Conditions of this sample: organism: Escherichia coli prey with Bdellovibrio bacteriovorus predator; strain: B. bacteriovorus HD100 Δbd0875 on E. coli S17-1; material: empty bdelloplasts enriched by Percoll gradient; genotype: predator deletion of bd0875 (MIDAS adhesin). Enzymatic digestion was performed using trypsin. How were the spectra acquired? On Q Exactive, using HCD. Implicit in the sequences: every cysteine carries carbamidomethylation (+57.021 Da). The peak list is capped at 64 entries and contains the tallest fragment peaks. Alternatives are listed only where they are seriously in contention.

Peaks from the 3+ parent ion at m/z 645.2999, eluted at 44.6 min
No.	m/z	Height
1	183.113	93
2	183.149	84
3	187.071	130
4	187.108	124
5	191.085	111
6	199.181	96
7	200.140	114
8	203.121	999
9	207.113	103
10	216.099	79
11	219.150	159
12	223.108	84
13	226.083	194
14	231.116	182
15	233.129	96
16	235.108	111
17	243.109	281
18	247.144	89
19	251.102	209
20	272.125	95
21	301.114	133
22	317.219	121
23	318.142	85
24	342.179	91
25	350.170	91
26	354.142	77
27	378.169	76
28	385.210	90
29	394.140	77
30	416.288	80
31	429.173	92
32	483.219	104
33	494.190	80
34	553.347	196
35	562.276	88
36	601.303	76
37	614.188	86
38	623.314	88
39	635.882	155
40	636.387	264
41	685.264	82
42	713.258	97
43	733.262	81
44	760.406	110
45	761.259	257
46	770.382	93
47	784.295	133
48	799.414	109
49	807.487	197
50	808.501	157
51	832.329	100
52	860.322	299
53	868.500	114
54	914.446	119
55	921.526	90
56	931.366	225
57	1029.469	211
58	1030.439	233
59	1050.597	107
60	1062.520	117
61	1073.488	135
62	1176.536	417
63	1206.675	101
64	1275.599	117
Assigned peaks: a2 203.121 | b2 231.116 | internal GEN 301.114 | y3 317.219 | internal NQV 342.179 | y4 416.288 | internal GENQ 429.173 | y5 553.347 | y7 799.414 | y8 914.446 | y9 1029.469 | y10 1176.536 | y11 1275.599
Top candidate: MVGENQVFDDMDHVAVK
Match confidence: 99%
PTMs: none; Elemental formula: C82H128N22O28S2; Monoisotopic mass: 1932.8710 Da; Precursor error: +3.6 ppm; Bonds covered: 9 of 16; Precursor neutral mass: 1932.878 Da; Specificity: one end was not made by the enzyme; Order not fixed by the main ion series: M1-V2, G3-Q6, M11-D12, A15-K17